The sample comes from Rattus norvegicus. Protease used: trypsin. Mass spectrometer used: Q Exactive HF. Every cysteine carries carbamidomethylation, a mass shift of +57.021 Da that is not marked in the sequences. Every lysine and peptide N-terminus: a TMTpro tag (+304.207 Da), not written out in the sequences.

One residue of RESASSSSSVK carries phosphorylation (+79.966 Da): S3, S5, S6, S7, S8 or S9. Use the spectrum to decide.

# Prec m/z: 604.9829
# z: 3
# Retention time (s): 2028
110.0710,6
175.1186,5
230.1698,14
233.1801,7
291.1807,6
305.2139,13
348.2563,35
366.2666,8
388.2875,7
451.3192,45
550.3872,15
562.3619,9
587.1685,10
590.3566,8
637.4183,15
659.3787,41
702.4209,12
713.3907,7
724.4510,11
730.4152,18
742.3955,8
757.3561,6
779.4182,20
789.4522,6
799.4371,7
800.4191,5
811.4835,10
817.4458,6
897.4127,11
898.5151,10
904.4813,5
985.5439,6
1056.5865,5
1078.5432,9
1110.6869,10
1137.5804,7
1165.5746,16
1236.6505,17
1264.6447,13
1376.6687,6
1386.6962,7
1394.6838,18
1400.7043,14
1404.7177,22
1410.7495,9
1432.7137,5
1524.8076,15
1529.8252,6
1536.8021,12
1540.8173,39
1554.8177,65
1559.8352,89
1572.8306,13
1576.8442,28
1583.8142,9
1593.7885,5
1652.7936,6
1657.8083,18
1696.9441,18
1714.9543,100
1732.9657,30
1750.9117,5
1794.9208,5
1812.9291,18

Assigned site S3: RES(ph)ASSSSSVK. S3 accounts for b3 at 757.3561, y7 at 985.5439 and y8 at 1056.5865, which S5 cannot do. S3, not S6, is consistent with b3 at 757.3561, y6 at 898.5151 and y7 at 985.5439. The assignment to S3 agrees with b3 at 757.3561, y5 at 811.4835 and y6 at 898.5151, while the assignment to S7 does not.

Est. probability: 99%
Marked peaks: 451.3192 [y1] | 550.3872 [y2] | 637.4183 [y3] | 724.4510 [y4] | 811.4835 [y5] | 898.5151 [y6] | 985.5439 [y7] | 1056.5865 [y8] | 590.3566 [b2] | 757.3561 [b3] | 659.3787 [b3-H3PO4] | 730.4152 [b4-H3PO4] | 817.4458 [b5-H3PO4] | 897.4127 [b5-H2O] | 904.4813 [b6-H3PO4] | 1078.5432 [b8-H3PO4] | 1165.5746 [b9-H3PO4] | 1264.6447 [b10-H3PO4] | 562.3619 [a2] | 1812.9291 [precursor] | 305.2139 [cleaved tag]